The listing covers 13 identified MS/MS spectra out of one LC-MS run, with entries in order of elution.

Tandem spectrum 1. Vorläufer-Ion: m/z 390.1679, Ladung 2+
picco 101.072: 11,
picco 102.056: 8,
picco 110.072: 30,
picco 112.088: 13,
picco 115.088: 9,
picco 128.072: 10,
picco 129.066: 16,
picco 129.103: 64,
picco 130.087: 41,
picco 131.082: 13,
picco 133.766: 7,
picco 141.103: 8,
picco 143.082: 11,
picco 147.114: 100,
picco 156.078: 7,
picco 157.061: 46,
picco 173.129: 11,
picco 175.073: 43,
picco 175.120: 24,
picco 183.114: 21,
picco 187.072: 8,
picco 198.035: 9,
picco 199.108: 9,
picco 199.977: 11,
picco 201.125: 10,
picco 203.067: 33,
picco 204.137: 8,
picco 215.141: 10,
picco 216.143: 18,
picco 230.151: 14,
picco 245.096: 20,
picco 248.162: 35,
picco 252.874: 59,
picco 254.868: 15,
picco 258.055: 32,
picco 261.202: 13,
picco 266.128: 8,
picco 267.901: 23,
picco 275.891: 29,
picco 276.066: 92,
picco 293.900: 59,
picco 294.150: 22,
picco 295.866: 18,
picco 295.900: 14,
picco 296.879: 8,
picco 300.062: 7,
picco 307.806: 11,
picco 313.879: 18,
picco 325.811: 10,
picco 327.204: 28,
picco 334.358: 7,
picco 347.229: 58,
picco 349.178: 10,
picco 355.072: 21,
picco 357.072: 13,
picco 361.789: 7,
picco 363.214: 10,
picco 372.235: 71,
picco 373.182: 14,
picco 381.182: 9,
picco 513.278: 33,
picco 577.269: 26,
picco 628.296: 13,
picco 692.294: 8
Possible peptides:
1. SDGEPM(ox)K: 95%
Modified residues: oxidation on M6 | Calculated monoisotopic mass: 778.3167 Da | Share of listed intensity explained: 28% | Cleavages seen: 4 of 6 | Measured neutral mass: 778.321 Da
Fragment matches: 147.114: y1 | 129.103: y1-18 | 175.073: a2 | 130.087: y1-17 | 203.067: b2 | 327.204: y3-64 | 577.269: y5 | 294.150: y2 | 230.151: y2-64 | 628.296: y6-64 | 102.056: imm(E) | 692.294: y6

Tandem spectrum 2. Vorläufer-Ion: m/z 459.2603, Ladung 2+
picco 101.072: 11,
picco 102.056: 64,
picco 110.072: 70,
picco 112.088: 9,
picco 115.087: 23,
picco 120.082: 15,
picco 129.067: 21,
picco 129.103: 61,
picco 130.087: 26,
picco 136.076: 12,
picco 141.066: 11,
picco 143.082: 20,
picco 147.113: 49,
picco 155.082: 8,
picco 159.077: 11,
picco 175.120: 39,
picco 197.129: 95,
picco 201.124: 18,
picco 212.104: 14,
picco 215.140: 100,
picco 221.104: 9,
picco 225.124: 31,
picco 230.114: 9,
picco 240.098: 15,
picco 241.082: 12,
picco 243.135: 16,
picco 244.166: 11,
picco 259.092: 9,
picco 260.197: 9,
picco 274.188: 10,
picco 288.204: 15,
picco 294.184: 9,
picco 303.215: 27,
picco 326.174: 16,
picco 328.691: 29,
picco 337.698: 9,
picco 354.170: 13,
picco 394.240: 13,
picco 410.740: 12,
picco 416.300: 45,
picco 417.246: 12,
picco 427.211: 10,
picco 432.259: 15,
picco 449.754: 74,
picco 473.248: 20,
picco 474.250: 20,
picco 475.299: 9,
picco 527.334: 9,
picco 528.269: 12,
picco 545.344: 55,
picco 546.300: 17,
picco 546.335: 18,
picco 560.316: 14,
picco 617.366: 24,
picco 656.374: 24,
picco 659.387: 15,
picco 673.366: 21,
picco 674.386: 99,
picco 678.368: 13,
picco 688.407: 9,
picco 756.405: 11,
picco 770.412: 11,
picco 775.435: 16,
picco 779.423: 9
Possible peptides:
1. AASAAAAGSLK: 90%
Modified residues: none | Calculated monoisotopic mass: 916.4978 Da | Share of listed intensity explained: 18% | Cleavages seen: 6 of 10 | Organism: Homo sapiens | Measured neutral mass: 916.506 Da
Fragment matches: 129.103: y1-18 | 147.113: y1 | 130.087: y1-17 | 617.366: y7 | 115.087: a2 | 143.082: b2 | 546.335: y6 | 775.435: y9 | 212.104: b3-18 | 688.407: y8 | 230.114: b3 | 260.197: y2
Likely also present: ELEEIRK/2 at m/z 458.76, with 243.135: b2 | 303.215: y2 | 416.300: y3 | 545.344: y4 | 674.386: y5 | 770.412: b6

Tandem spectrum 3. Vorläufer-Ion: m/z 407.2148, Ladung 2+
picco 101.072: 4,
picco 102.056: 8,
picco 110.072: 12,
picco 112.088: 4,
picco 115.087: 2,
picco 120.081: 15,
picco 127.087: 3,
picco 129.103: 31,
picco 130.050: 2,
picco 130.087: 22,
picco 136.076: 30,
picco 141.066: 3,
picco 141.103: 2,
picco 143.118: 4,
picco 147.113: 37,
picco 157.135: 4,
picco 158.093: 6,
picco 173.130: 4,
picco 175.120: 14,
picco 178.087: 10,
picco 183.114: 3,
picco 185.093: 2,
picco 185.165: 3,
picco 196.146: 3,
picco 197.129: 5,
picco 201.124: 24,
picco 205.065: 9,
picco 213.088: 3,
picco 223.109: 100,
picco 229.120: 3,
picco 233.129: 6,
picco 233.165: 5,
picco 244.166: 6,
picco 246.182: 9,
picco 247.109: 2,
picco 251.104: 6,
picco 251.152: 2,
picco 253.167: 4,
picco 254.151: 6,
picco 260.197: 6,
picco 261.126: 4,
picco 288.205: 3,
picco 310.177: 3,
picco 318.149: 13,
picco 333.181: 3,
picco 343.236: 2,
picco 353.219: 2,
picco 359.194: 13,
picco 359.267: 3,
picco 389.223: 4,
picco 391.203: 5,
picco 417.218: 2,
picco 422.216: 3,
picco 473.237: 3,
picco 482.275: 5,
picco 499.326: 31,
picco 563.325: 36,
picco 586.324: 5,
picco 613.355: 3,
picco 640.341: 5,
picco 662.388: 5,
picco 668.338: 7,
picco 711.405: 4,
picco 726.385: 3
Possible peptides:
1. SYGM(ox)LVK: 99%
Modified residues: oxidation on M4 | Calculated monoisotopic mass: 812.4102 Da | Share of listed intensity explained: 57% | Cleavages seen: 5 of 6 | Organism: Homo sapiens | Measured neutral mass: 812.415 Da
Fragment matches: 223.109: a2 | 147.113: y1 | 563.325: y5 | 129.103: y1-18 | 499.326: y5-64 | 136.076: imm(Y) | 130.087: y1-17 | 318.149: int GM(ox)L | 205.065: int GM(ox) | 246.182: y2 | 251.104: b2 | 662.388: y6-64 | 261.126: int M(ox)L | 359.267: y3 | 726.385: y6 | 417.218: int GM(ox)LV

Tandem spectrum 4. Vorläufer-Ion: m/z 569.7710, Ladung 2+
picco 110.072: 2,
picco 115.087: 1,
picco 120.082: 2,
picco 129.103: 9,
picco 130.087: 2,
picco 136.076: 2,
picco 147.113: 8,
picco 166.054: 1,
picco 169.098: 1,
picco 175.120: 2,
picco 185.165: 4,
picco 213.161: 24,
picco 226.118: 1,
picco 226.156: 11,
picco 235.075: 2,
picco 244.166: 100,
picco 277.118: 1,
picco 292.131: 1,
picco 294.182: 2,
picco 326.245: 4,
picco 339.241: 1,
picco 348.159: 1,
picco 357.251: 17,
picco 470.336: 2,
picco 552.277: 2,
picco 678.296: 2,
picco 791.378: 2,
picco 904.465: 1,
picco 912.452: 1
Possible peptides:
1. M(ox)SLIEEEGSK: 90%
Modified residues: oxidation on M1 | Calculated monoisotopic mass: 1137.5224 Da | Share of listed intensity explained: 13% | Cleavages seen: 4 of 9 | Organism: Homo sapiens | Measured neutral mass: 1137.527 Da
Fragment matches: 129.103: y1-18 | 147.113: y1 | 791.378: y7 | 678.296: y6 | 130.087: y1-17 | 235.075: b2 | 348.159: b3 | 904.465: y8

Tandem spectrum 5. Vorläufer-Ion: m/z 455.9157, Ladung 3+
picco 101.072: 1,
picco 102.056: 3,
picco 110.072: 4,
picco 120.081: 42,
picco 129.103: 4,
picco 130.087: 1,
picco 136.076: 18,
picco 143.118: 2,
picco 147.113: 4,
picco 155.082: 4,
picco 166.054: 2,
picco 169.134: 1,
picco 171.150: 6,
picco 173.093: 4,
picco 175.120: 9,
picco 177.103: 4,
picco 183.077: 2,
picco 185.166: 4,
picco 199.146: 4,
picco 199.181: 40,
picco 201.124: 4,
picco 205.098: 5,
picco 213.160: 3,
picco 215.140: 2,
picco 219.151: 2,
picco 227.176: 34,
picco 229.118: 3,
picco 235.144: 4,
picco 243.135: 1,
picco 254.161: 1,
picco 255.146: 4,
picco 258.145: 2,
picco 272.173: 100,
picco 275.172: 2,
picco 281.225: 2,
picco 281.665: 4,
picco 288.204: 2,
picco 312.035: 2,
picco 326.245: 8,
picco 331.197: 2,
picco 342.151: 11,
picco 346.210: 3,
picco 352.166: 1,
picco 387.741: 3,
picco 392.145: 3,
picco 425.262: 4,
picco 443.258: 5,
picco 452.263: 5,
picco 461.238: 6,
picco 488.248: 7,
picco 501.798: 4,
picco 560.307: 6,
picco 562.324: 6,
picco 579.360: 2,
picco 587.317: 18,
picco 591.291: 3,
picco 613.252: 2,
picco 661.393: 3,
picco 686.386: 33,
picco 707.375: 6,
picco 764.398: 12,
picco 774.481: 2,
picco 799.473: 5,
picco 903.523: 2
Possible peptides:
1. EAYVELVHHIR: 99%
Modified residues: none | Calculated monoisotopic mass: 1364.7201 Da | Share of listed intensity explained: 16% | Cleavages seen: 8 of 10 | Organism: Homo sapiens | Measured neutral mass: 1364.725 Da
Fragment matches: 136.076: imm(Y) | 175.120: y1 | 562.324: y4 | 443.258: y7-18^2 | 452.263: y7^2 | 501.798: y8^2 | 281.665: y4^2 | 110.072: imm(H) | 425.262: y3 | 173.093: a2 | 661.393: y5 | 387.741: y6^2 | 102.056: a1 | 774.481: y6 | 331.197: y5^2 | 183.077: b2-18 | 903.523: y7 | 288.204: y2
Likely also present: FGFVDAQK/2 at m/z 456.24, with 147.113: y1 | 205.098: b2 | 275.172: y2 | 346.210: y3 | 352.166: b3 | 461.238: y4 | 560.307: y5 | 707.375: y6 | 764.398: y7

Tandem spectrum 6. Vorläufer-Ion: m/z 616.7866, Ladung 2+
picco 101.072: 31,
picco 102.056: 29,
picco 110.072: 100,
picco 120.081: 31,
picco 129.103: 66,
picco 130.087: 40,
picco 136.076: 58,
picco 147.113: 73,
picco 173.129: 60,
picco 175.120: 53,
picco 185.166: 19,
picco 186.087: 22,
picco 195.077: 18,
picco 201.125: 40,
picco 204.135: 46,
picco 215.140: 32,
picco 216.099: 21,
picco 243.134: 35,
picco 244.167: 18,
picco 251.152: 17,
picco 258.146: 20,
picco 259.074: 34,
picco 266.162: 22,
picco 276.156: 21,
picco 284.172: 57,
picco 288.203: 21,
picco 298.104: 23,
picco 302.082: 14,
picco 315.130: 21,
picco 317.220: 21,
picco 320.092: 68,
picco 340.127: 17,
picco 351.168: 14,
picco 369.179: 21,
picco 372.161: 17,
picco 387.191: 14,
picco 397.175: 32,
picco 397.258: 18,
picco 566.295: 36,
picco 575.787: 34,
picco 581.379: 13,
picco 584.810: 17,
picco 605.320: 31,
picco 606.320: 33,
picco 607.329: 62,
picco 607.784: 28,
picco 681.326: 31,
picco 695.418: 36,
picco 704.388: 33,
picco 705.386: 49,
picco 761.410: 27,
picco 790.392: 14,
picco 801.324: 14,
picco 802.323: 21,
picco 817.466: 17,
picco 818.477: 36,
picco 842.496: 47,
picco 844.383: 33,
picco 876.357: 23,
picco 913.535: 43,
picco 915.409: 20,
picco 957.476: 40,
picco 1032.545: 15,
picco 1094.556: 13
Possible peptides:
1. QM(ox)LYDYVER: 99%
Modified residues: oxidation on M2 | Calculated monoisotopic mass: 1231.5543 Da | Share of listed intensity explained: 19% | Cleavages seen: 5 of 8 | Organism: Homo sapiens | Measured neutral mass: 1231.559 Da
Fragment matches: 136.076: imm(Y) | 175.120: y1 | 957.476: y7 | 566.295: y4 | 259.074: b2-17 | 844.383: y6 | 101.072: a1 | 681.326: y5 | 102.056: imm(E) | 607.784: p-18^2 | 372.161: b3-17

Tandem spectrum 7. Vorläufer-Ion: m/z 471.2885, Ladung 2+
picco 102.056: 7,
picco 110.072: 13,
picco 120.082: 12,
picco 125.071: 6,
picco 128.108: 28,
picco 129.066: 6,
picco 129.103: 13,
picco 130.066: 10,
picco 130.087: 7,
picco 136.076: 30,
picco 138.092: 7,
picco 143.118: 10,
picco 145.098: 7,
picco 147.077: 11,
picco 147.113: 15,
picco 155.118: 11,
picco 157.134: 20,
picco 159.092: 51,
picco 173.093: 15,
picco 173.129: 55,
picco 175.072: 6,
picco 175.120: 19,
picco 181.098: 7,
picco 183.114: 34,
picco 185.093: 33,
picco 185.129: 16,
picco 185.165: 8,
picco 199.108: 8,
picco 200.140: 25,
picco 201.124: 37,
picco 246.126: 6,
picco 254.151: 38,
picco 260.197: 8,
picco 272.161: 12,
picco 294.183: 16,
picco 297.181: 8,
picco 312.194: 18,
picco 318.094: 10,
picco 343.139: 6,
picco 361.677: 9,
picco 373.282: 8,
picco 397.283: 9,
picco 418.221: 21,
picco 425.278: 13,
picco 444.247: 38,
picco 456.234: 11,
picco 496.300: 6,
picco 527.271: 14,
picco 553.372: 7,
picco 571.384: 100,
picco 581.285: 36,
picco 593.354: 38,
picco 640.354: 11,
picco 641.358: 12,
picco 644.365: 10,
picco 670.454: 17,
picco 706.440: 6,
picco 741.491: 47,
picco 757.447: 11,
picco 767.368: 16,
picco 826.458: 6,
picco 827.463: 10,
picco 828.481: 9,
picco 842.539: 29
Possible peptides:
1. LALSIPAEK: 90%
Modified residues: none | Calculated monoisotopic mass: 940.5593 Da | Share of listed intensity explained: 13% | Cleavages seen: 5 of 8 | Organism: Homo sapiens | Measured neutral mass: 940.562 Da
Fragment matches: 444.247: y4 | 157.134: a2 | 185.129: b2 | 147.113: y1 | 129.103: y1-18 | 757.447: y7 | 644.365: y6 | 828.481: y8 | 130.087: y1-17 | 102.056: imm(E)
Likely also present: VTAVPTLLK/2 at m/z 471.31, with 201.124: b2 | 260.197: y2 | 272.161: b3 | 373.282: y3 | 571.384: y5 | 670.454: y6 | 741.491: y7 | 842.539: y8

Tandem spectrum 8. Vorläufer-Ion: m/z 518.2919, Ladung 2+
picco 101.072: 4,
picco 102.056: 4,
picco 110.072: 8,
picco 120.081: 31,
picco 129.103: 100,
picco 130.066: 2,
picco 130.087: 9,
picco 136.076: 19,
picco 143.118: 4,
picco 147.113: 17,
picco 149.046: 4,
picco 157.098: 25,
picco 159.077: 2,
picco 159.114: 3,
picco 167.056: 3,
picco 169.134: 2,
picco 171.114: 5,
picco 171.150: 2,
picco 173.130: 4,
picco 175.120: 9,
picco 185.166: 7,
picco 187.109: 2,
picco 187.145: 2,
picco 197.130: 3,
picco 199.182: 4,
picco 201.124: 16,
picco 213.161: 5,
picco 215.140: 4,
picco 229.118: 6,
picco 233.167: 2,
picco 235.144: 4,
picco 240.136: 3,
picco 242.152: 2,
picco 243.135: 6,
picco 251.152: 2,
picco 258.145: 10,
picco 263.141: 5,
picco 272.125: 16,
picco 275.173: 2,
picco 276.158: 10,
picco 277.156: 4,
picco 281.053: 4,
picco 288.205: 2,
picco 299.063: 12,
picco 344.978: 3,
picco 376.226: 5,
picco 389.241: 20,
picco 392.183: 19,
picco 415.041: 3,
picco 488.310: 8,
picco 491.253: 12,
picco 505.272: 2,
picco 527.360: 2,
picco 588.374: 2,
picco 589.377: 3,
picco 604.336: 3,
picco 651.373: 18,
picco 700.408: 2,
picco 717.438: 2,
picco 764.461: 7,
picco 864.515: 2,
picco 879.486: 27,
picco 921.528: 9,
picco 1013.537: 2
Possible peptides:
1. GVDLYVLEK: 99%
Modified residues: none | Calculated monoisotopic mass: 1034.5648 Da | Share of listed intensity explained: 70% | Cleavages seen: 7 of 8 | Organism: Homo sapiens | Measured neutral mass: 1034.569 Da
Fragment matches: 129.103: a2 | 879.486: y7 | 157.098: b2 | 389.241: y3 | 136.076: imm(Y) | 392.183: int DLY | 651.373: y5 | 147.113: y1 | 272.125: b3 | 201.124: int DL-28 | 491.253: int VDLY | 258.145: y2-18 | 276.158: y2 | 130.087: y1-17 | 488.310: y4 | 764.461: y6 | 185.166: int VL-28 | 229.118: int DL | 243.135: int LE | 213.161: int VL | 376.226: int LYV | 263.141: int YV | 215.140: int LE-28 | 102.056: imm(E) | 277.156: int LY | 235.144: int YV-28

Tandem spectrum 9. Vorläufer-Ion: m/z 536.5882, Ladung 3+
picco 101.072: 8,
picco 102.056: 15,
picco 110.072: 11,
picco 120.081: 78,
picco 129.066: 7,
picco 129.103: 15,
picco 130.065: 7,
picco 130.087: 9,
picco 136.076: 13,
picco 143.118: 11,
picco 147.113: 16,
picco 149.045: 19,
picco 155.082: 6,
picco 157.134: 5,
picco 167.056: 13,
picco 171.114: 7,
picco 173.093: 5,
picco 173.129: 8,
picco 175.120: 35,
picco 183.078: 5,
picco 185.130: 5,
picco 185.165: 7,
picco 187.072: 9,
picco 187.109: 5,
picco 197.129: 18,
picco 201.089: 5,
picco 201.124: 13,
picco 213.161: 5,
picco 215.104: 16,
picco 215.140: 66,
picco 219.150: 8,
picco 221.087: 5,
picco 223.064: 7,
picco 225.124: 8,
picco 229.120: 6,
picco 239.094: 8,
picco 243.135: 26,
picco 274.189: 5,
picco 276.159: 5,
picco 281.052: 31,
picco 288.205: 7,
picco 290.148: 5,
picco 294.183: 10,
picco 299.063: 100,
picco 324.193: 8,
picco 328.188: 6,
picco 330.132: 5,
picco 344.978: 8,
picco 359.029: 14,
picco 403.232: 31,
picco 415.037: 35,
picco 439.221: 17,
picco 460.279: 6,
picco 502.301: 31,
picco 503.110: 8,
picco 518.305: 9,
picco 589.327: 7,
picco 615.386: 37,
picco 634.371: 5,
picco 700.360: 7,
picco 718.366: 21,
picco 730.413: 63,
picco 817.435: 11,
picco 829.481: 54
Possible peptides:
1. EAEGEQFVEEALEK: 99%
Modified residues: none | Calculated monoisotopic mass: 1606.7362 Da | Share of listed intensity explained: 21% | Cleavages seen: 8 of 13 | Organism: Homo sapiens | Measured neutral mass: 1606.743 Da
Fragment matches: 120.081: imm(F) | 718.366: y6 | 147.113: y1 | 129.103: y1-18 | 102.056: a1 | 817.435: y7 | 130.087: y1-17 | 101.072: imm(Q) | 589.327: y5 | 700.360: y6-18 | 460.279: y4 | 201.089: b2 | 183.078: b2-18 | 276.159: y2 | 173.093: a2 | 330.132: b3
Likely also present: EIVDLVLDR/2 at m/z 536.31, with 175.120: y1 | 243.135: b2 | 290.148: y2 | 403.232: y3 | 502.301: y4 | 615.386: y5 | 730.413: y6 | 829.481: y7

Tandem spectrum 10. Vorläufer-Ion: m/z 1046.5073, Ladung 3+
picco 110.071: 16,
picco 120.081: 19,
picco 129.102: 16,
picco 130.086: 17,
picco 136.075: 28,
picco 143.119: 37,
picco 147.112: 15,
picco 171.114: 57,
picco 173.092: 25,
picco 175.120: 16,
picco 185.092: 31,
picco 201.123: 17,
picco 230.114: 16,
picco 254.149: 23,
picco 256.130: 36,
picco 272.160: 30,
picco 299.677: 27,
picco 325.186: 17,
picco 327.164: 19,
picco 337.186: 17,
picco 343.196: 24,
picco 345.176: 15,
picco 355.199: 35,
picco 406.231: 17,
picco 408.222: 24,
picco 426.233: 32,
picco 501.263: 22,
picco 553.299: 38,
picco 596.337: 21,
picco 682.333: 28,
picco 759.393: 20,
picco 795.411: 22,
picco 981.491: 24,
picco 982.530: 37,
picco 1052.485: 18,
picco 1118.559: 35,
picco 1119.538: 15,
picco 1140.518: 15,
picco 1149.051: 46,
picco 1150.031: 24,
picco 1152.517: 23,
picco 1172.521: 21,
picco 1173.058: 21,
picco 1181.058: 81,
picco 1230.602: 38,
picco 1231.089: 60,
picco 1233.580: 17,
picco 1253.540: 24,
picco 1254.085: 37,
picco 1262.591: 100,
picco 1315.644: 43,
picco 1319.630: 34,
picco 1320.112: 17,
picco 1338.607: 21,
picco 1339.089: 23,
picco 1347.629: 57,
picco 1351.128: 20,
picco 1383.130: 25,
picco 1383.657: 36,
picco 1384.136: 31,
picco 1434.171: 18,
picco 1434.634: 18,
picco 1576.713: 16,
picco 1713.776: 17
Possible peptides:
1. VATTAGLYGSNLM(ox)EHTEIDHWLEFSATK: 99%
Modified residues: oxidation on M13 | Calculated monoisotopic mass: 3136.4812 Da | Share of listed intensity explained: 58% | Cleavages seen: 16 of 27 | Organism: Homo sapiens | Measured neutral mass: 3136.500 Da
Fragment matches: 1262.591: y21^2 | 1181.058: y20^2 | 171.114: b2 | 1347.629: y23^2 | 553.299: y5 | 143.119: a2 | 1254.085: y21-17^2 | 1118.559: y9 | 355.199: b4-18 | 426.233: b5-18 | 272.160: b3 | 682.333: y6 | 136.075: imm(Y) | 1383.130: y24^2 | 173.092: int AT | 343.196: int TAGL | 981.491: y8 | 254.149: b3-18 | 1152.517: y19^2 | 1339.089: y23-17^2 | 501.263: b6 | 795.411: y7 | 596.337: b7-18 | 1172.521: y20-17^2 | 1338.607: y23-18^2 | 759.393: b8-18 | 120.081: imm(F) | 1233.580: y10 | 130.086: y1-17 | 406.231: y4 | 230.114: int TAG | 110.071: imm(H) | 129.102: y1-18 | 147.112: y1 | 345.176: int ATTA

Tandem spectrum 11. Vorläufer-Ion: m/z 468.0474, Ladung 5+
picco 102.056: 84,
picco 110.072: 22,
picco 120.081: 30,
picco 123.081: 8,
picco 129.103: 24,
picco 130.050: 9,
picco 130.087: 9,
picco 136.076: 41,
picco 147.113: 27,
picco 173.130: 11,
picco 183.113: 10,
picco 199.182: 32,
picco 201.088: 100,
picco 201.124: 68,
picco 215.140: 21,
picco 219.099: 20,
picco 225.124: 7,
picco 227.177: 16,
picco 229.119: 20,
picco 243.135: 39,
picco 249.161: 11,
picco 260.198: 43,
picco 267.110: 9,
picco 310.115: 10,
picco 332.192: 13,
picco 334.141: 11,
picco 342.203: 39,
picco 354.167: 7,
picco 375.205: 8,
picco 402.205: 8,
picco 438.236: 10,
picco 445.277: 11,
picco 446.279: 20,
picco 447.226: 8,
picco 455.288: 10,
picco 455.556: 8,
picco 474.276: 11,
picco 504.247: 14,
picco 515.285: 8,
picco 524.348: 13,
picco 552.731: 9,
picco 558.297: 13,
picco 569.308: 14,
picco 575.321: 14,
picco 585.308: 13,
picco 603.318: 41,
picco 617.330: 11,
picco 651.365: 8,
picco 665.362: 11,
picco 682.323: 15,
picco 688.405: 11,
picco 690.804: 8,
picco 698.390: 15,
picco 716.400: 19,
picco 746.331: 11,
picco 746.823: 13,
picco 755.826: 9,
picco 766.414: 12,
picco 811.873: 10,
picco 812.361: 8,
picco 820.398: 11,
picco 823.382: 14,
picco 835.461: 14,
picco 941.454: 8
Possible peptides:
1. ILDILEYIHEHEYVHGDIK: 90%
Modified residues: none | Calculated monoisotopic mass: 2335.1848 Da | Share of listed intensity explained: 34% | Cleavages seen: 8 of 18 | Organism: Homo sapiens | Measured neutral mass: 2335.201 Da
Fragment matches: 102.056: imm(E) | 260.198: y2 | 136.076: imm(Y) | 342.203: b3 | 199.182: a2 | 147.113: y1 | 129.103: y1-18 | 110.072: imm(H) | 227.177: b2 | 682.323: y11^2 | 569.308: y5 | 820.398: y13^2 | 310.115: int HGD | 455.288: b4 | 130.087: y1-17 | 941.454: y15^2

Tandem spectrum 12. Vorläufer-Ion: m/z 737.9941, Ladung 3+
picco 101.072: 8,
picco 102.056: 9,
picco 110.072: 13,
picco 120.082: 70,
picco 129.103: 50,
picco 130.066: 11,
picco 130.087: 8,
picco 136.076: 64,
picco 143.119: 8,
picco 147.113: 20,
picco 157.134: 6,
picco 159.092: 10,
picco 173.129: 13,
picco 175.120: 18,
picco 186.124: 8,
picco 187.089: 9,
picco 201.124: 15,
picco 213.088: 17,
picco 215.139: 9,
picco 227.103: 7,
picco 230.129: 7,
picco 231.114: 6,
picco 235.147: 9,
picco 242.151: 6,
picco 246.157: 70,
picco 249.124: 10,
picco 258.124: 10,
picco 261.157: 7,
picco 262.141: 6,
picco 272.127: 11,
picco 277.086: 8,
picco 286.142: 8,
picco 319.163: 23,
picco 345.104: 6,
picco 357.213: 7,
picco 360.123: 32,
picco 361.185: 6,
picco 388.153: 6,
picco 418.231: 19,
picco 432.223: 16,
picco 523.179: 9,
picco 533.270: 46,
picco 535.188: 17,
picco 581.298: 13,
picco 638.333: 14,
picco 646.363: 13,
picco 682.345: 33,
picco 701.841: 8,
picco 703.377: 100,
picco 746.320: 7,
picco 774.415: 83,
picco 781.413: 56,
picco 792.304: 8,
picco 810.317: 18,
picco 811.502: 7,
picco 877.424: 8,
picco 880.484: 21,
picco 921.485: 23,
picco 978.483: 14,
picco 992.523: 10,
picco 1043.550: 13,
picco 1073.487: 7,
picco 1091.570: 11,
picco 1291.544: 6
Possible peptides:
1. EFEM(ox)WAPDM(ox)YVVTYVGDK: 99%
Modified residues: oxidation on M4 and oxidation on M9 | Calculated monoisotopic mass: 2210.9540 Da | Share of listed intensity explained: 45% | Cleavages seen: 10 of 17 | Organism: Homo sapiens | Measured neutral mass: 2210.960 Da
Fragment matches: 120.082: imm(F) | 136.076: imm(Y) | 781.413: y7 | 129.103: y1-18 | 682.345: y6 | 360.123: int PDM(ox) | 319.163: y3 | 880.484: y8 | 147.113: y1 | 418.231: y4 | 810.317: b6 | 535.188: b4-18 | 581.298: y5 | 1043.550: y9 | 272.127: int VGD | 159.092: imm(W) | 249.124: a2 | 102.056: a1 | 701.841: y12^2 | 130.087: y1-17 | 792.304: b6-18 | 746.320: b6-64 | 388.153: b3-18 | 262.141: y2

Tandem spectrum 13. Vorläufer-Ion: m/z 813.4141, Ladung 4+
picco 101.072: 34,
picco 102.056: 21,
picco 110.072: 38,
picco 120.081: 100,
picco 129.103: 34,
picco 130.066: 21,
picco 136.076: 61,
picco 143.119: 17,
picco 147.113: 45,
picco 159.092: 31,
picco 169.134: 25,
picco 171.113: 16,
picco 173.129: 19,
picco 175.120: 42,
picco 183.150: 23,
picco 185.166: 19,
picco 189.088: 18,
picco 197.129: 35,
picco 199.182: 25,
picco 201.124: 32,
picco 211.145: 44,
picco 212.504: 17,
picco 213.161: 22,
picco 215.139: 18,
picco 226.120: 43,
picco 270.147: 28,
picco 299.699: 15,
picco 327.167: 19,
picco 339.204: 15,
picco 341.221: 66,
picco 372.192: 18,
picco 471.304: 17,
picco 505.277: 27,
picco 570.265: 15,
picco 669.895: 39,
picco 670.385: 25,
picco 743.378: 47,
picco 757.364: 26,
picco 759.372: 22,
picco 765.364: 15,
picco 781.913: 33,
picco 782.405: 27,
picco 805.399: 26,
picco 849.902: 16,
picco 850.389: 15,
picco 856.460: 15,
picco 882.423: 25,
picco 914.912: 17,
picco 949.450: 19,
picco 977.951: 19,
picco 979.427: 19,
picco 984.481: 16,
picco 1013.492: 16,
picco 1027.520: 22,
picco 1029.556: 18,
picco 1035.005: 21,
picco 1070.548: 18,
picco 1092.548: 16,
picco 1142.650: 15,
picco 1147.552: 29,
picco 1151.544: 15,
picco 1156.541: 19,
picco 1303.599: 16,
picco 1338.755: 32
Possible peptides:
1. VM(ox)ASPLQITPQTATVAFDNVHFEYIEGQK: 90%
Modified residues: oxidation on M2 | Calculated monoisotopic mass: 3249.6016 Da | Share of listed intensity explained: 31% | Cleavages seen: 7 of 28 | Organism: Homo sapiens | Measured neutral mass: 3249.627 Da
Fragment matches: 120.081: imm(F) | 136.076: imm(Y) | 743.378: b7 | 147.113: y1 | 110.072: imm(H) | 129.103: y1-18 | 101.072: imm(Q) | 1147.552: y20^2 | 1035.005: y18^2 | 102.056: imm(E) | 327.167: int TPQ | 984.481: y17^2 | 1013.492: y8 | 856.460: b8 | 339.204: int PLQ

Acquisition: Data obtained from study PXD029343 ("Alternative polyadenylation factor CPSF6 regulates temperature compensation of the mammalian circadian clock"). The sample was prepared from Homo sapiens. Sample details: strain: U-2 OS; material: cells. The digestion used trypsin. The measurements used Q Exactive HF as the mass spectrometer and HCD for fragmentation.